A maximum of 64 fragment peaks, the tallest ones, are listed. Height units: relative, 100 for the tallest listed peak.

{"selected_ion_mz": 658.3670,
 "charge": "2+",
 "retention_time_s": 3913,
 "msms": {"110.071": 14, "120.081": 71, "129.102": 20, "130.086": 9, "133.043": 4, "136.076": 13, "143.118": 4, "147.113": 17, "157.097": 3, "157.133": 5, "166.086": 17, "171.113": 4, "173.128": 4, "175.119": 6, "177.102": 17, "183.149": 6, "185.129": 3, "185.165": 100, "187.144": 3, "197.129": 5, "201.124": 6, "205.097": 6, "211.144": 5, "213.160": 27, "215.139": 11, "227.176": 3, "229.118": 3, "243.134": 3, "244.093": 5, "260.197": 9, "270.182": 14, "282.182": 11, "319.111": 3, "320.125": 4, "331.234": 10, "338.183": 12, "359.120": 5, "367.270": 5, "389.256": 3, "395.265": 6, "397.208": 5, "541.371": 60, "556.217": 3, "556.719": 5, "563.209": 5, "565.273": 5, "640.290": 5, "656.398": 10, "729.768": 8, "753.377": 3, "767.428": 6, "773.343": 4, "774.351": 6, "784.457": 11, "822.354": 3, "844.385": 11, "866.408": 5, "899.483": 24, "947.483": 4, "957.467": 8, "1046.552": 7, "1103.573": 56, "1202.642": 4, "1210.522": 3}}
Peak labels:
147.113 y1
260.197 y2
331.234 y3
541.371 y5
656.398 y6
784.457 y7
899.483 y8
1046.552 y9
1103.573 y10
1202.642 y11
213.160 b2
270.182 b3
129.102 y1-H2O
130.086 y1-NH3
767.428 y7-NH3
185.165 a2
157.097 internal VG
157.133 internal LA-CO
177.102 internal GF-CO
183.149 internal PL-CO
185.129 internal LA
205.097 internal GF
211.144 internal PL
244.093 internal DQ
282.182 internal PLA
320.125 internal GFD
359.120 internal DQD
395.265 internal PLAI
397.208 internal DPLA
120.081 imm(F)
Match: LVGFDQDPLAIK (confident)
Mods: none
Calculated mass: 1314.7184 Da
Mass error: +0.8 ppm
Share of listed intensity explained: 73%
Bond coverage: 10 of 11
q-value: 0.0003
Measured neutral mass: 1314.719 Da

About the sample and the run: The sample was digested using trypsin. Peptides were fragmented with HCD and the spectra were recorded on Orbitrap Exploris 480.